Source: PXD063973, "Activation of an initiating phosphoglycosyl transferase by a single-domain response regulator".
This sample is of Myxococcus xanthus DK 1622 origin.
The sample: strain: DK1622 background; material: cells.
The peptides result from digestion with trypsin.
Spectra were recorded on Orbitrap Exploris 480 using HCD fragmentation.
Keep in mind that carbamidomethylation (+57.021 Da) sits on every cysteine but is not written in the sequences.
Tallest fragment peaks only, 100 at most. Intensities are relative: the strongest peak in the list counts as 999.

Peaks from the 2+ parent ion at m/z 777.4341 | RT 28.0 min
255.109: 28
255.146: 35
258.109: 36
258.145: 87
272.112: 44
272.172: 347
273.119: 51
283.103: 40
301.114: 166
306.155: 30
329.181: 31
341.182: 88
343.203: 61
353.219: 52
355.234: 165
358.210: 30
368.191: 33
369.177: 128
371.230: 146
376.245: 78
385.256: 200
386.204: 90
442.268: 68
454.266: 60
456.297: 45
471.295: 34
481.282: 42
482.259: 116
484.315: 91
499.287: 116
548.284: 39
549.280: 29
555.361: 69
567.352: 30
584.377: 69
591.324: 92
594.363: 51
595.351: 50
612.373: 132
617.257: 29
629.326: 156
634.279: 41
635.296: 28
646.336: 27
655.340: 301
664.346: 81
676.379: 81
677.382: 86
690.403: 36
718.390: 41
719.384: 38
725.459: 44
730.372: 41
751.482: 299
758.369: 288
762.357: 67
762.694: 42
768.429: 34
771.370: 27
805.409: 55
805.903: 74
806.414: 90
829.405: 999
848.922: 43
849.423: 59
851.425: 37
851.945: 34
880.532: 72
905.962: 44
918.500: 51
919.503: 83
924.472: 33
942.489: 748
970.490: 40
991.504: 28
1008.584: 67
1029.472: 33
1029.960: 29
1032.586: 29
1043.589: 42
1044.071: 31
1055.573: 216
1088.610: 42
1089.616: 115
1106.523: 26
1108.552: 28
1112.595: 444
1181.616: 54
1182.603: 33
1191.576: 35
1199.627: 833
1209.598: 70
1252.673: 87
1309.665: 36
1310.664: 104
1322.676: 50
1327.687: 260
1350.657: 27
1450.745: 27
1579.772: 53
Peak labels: 272.17 -> y2; 385.26 -> y3; 629.33 -> y5; 758.37 -> y6; 829.41 -> y7; 942.49 -> y8; 1055.57 -> y9; 1112.60 -> y10; 1199.63 -> y11; 1327.69 -> y12; 664.35 -> y12^2+; 355.23 -> b3; 442.27 -> b4; 499.29 -> b5; 612.37 -> b6; 725.46 -> b7; 255.15 -> y2-NH3; 924.47 -> y8-H2O; 548.28 -> y10-NH3^2+; 1181.62 -> y11-H2O; 1182.60 -> y11-NH3; 1309.67 -> y12-H2O; 1310.66 -> y12-NH3; 655.34 -> y12-H2O^2+; 481.28 -> b5-H2O; 482.26 -> b5-NH3; 594.36 -> b6-H2O; 595.35 -> b6-NH3; 471.30 -> a5; 584.38 -> a6; 768.43 -> parent-H2O^2+; 255.11 -> internal-QSG-H2O; 258.15 -> internal-SGL; 273.12 -> internal-QSG; 329.18 -> internal-LQS; 371.23 -> internal-SGLI; 386.20 -> internal-LQSG
Candidates, best first:
* LLQSGLIAEEDLPR [99%]
Formula: C68H116N18O23 | Calculated monoisotopic mass: 1552.8461 Da | Intensity explained: 65% | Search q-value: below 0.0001 | Source protein: Restriction/modification enzyme (MXAN_1808, Q1DBB9) | Residues: 936-949 | Measured neutral mass: 1552.854 Da | Residues whose order the peaks leave open: E10-D11, P13-R14